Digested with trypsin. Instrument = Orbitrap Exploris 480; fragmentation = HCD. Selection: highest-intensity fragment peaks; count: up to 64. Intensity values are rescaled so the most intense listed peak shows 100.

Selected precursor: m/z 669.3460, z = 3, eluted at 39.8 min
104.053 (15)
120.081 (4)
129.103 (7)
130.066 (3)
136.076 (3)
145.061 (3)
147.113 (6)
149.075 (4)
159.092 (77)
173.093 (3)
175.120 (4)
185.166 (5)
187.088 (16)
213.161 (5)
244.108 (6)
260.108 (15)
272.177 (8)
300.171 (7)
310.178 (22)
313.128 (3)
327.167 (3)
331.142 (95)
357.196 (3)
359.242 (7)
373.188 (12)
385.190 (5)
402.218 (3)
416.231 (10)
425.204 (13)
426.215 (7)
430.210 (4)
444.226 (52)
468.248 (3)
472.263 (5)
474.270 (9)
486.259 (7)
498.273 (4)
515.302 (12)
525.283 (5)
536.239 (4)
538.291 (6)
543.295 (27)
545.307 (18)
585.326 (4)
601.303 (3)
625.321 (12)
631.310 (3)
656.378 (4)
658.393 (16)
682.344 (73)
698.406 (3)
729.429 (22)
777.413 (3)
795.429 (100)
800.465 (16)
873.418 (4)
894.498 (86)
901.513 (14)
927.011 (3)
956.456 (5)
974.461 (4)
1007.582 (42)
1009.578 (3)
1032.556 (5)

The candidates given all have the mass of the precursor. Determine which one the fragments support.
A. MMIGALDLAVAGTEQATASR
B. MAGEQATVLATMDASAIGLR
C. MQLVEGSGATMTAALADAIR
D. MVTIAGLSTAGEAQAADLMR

Candidate C. The counts of b and y ions that match are 1 for A, 2 for B, 15 for C and 1 for D.

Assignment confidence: secure
Ion assignments: immonium M at 104.053, y1 at 175.120, b2 at 260.108, y3 at 359.242, b3 at 373.188, b4 at 472.263, y4 at 474.270, y5 at 545.307, b5 at 601.303, y6 at 658.393, y7 at 729.429, y8 at 800.465, b9 at 873.418, y9 at 901.513, b10-H2O at 956.456, b10 at 974.461, y10 at 1032.556
Apparently also in the isolation window: SGWLVIGSLDYK, 2+, precursor 669.36. Ions: b2 at 145.061, y1 at 147.113, y2 at 310.178, b3 at 331.142, y3 at 425.204, b4 at 444.226, y4 at 538.291, b5 at 543.295, y5 at 625.321, b6 at 656.378, y6 at 682.344, y7 at 795.429, y8 at 894.498, y9 at 1007.582